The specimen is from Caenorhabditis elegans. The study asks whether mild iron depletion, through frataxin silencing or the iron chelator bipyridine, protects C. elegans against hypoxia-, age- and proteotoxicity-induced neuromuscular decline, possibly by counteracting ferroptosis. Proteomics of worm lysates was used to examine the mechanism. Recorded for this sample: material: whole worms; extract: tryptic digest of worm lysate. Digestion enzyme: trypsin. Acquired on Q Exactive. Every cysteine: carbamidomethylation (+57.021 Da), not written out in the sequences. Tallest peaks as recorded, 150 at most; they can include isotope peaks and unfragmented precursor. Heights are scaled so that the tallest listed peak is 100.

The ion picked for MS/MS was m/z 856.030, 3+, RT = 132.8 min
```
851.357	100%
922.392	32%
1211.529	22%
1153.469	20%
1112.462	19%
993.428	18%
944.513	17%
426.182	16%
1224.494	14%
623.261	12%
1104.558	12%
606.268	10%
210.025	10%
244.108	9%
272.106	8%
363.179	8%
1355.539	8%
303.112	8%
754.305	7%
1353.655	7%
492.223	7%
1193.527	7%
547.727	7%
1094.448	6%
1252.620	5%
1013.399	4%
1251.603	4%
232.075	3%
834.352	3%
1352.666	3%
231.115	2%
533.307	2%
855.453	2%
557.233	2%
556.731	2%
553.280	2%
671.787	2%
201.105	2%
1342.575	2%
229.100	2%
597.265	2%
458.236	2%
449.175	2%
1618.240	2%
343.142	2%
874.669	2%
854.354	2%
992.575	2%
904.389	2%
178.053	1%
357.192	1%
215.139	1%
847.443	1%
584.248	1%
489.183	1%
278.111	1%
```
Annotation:
  363.179 y(3) +MGR
  492.223 y(4) +E
  623.261 y(5) +M
  754.305 y(6) +M
  851.357 y(7) +P
  426.182 y(7)^2+
  922.392 y(8) +A
  993.428 y(9) +A
  1153.469 y(10) +C
  1224.494 y(11) +A
  1355.539 y(12) +M
  278.111 b(3) +GGY
  449.175 b(6) +GGG
  1013.399 b(11)
  1112.462 b(12) +V
  1211.529 b(13) +V
  1342.575 b(14) +M
  904.389 y(8)-18
  1094.448 b(12)-18
  1193.527 b(13)-18
  201.105 int PM-28
  229.100 int PM
  231.115 int VM
  232.075 int AC
  303.112 int ACA
  489.183 int PMME
Plausible peptides:
1. GGYGGGYAQDSVVMACAAPMMEMGR: 99%